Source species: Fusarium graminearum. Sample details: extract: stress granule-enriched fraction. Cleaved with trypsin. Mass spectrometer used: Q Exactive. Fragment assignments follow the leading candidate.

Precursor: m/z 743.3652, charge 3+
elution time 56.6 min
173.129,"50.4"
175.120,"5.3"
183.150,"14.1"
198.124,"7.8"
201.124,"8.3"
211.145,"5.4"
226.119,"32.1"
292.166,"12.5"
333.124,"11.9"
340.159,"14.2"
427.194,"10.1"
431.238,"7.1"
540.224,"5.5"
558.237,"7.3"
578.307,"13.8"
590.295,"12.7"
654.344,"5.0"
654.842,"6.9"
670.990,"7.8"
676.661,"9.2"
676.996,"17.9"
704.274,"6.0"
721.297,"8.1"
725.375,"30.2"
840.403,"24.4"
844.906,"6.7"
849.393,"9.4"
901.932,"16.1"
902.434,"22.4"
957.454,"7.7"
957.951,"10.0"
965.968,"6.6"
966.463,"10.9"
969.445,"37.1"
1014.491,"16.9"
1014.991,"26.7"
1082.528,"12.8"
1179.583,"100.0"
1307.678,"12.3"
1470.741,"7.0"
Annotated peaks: a2 = 173.129, y1 = 175.120, int. LP-CO = 183.150, int. PQ-CO = 198.124, b2 = 201.124, int. LP = 211.145, int. PQ = 226.119, int. YK = 292.166, int. NSM = 333.124, int. PQNS = 427.194, y3 = 431.238, int. PQNSM = 558.237, y4 = 578.307, y9^2+ = 590.295, y10^2+ = 654.344, y10^2+ M+1 = 654.842, y16^3+ = 676.661, y16^3+ M+1 = 676.996, int. PQNSMY = 721.297, y5 = 725.375, y6 = 840.403, y13^2+ = 844.906, y14^2+ = 901.932, y14^2+ M+1 = 902.434, y15-NH3^2+ = 957.454, y15-NH3^2+ M+1 = 957.951, y15^2+ = 965.968, y15^2+ M+1 = 966.463, y7 = 969.445, y16^2+ = 1014.491, y16^2+ M+1 = 1014.991, y8 = 1082.528, y9 = 1179.583, y10 = 1307.678, y11 = 1470.741
Peptide: SLPQNSMYKPIEDFFQQR
Estimated confidence: 99%
Could also be: n/a
Explained intensity: 93% | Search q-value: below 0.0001 | Protein match: 1-acylglycerone phosphate reductase (FUG_LOCUS580733, A0A4U9EJQ2) | Location: 193-210 | Organism: Gibberella zeae | Observed mass: 2227.074 Da | Residues the ladder does not order: S1-L2, S6-M7